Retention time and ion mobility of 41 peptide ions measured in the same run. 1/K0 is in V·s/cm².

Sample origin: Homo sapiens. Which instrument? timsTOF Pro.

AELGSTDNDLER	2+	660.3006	32.0	0.957
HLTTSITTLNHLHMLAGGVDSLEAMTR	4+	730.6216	74.9	0.960
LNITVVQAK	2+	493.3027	43.2	0.844
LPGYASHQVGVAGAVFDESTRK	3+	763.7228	50.7	1.032
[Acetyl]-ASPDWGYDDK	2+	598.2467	50.9	0.902
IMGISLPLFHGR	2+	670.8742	77.7	0.997
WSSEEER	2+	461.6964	1.9	0.807
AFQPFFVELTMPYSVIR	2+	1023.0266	105.9	1.216
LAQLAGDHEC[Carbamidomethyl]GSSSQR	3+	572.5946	21.2	0.810
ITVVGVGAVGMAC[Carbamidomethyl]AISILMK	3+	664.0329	107.6	0.985
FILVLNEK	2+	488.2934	60.1	0.847
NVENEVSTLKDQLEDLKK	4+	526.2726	64.3	0.814
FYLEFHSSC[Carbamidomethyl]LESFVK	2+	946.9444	77.1	1.186
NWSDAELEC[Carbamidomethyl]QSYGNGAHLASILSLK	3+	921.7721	79.7	1.136
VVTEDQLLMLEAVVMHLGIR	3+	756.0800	107.4	1.005
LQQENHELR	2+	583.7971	13.4	0.920
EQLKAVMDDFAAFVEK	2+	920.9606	85.9	1.164
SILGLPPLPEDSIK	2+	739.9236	82.2	1.037
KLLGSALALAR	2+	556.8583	47.0	0.928
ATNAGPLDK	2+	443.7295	15.8	0.783
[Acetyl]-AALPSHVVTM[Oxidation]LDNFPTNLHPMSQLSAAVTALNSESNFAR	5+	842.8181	85.2	1.062
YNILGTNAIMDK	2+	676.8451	61.1	0.985
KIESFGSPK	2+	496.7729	20.0	0.842
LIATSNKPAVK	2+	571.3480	20.6	0.921
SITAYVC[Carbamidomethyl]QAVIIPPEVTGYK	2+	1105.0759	85.1	1.247
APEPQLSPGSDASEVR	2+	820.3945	39.5	1.070
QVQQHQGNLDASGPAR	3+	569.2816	19.1	0.792
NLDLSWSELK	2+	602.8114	69.3	0.922
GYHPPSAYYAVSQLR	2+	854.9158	51.1	1.081
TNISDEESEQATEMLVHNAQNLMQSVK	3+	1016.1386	92.8	1.064
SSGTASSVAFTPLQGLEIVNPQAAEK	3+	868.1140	88.1	1.079
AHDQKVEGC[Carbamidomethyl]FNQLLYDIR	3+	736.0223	64.5	0.914
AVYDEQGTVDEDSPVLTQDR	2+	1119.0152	52.1	1.208
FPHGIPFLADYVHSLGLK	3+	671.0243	89.1	0.934
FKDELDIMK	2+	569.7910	46.3	0.905
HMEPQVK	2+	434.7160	4.7	0.823
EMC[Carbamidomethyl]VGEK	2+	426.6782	14.6	0.762
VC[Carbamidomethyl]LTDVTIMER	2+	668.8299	62.0	0.972
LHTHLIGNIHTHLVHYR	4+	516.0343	33.0	0.812
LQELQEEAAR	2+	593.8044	29.7	0.912
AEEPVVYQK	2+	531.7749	26.5	0.873